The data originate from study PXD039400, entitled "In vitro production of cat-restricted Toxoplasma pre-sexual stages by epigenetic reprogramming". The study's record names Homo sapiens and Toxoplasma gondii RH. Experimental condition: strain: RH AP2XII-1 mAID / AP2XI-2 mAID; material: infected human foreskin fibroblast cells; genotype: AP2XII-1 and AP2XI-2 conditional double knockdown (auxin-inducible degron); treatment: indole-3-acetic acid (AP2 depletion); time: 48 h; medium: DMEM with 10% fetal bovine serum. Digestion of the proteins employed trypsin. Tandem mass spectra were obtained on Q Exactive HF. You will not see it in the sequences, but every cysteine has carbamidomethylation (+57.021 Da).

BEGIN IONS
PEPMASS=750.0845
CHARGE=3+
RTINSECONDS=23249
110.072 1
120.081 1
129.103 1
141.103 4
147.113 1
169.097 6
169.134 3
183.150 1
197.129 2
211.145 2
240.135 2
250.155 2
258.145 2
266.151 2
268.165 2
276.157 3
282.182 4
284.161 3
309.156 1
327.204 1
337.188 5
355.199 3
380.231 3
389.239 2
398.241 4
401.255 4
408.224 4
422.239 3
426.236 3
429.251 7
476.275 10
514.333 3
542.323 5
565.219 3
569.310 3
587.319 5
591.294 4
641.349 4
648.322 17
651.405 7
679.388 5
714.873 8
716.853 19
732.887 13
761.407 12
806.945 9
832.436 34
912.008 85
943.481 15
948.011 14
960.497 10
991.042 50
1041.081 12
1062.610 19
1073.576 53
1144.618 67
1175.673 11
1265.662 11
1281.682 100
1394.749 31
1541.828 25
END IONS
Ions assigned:
1281.682	y_12+
912.008	y_17++
1144.618	y_11+
1073.576	y_10+
991.042	y_19++
832.436	y_8+
1394.749	y_13+
1541.828	y_14+
648.322	y_6+
943.481	y_9-NH3+
761.407	y_7+
1175.673	b_12+
476.275	y_4+
960.497	y_9+
806.945	y_15++
429.251	int(PLAF)
169.097	b_2+
337.188	b_4-H2O+
641.349	y_12++
282.182	int(APL)
591.294	y_5+
408.224	b_5-H2O+
398.241	a_5+
141.103	a_2+
426.236	b_5+
284.161	int(PVS)
355.199	b_4+
169.134	int(PV-CO)
276.157	y_2+
258.145	y_2-H2O+
197.129	int(PV)
389.239	y_3+
268.165	b_3+
266.151	int(PVS-H2O)
250.155	b_3-H2O+
211.145	int(PL)
120.081	immonium F
327.204	a_4+
183.150	int(PL-CO)
110.072	immonium H
129.103	y_1-H2O+
147.113	y_1+
Proposed peptide: APVSAPLAFLHALQALGDSLEK 0.99
Mods: none
Formula: C103H166N26O30
Matched intensity: 81%
Bond coverage: 19 of 21
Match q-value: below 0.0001
Protein match: Fms-interacting protein (BN1205_025760, B9Q5N9)
Residues: 201-222
Neutral mass: 2247.232 Da